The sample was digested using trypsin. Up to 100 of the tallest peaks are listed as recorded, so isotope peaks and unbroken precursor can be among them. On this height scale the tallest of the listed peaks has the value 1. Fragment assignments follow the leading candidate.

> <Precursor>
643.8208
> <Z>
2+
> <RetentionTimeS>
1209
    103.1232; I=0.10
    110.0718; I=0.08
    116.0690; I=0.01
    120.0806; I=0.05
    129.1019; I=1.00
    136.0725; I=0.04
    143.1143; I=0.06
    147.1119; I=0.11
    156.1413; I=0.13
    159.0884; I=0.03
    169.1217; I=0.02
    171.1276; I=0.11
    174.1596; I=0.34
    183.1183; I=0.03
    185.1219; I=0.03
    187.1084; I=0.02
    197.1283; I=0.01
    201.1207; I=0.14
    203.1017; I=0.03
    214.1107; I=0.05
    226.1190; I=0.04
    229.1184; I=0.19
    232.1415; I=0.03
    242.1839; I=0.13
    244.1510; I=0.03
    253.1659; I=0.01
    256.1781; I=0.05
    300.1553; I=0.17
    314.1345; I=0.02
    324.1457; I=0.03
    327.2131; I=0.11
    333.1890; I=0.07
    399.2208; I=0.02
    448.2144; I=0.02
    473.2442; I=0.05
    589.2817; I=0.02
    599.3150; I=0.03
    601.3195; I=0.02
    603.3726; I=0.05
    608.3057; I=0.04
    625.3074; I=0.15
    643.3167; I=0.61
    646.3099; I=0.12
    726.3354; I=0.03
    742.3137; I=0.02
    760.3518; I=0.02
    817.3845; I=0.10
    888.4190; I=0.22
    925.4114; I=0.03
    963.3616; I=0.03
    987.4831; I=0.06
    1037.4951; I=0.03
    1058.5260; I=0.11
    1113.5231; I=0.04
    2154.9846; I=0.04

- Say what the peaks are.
  147.1119 -> y(1) | 333.1890 -> y(2) | 448.2144 -> y(3) | 646.3099 -> y(5) | 760.3518 -> y(6) | 817.3845 -> y(7) | 888.4190 -> y(8) | 987.4831 -> y(9) | 1058.5260 -> y(10) | 229.1184 -> b(2) | 300.1553 -> b(3) | 399.2208 -> b(4) | 129.1019 -> y(1)-H2O | 201.1207 -> a(2) | 314.1345 -> internal-PTD | 159.0884 -> imm W

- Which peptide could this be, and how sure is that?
  VEAVAGNPTDWK (prob. 99%)

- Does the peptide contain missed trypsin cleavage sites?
  No missed sites.

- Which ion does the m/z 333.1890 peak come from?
  m/z: 333.1890 | Ion: y(2) | Description: the last 2 residues (WK), charge 1+

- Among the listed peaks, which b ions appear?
  b2, b3 and b4.

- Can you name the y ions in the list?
  y1, y2, y3, y5, y6, y7, y8, y9 and y10.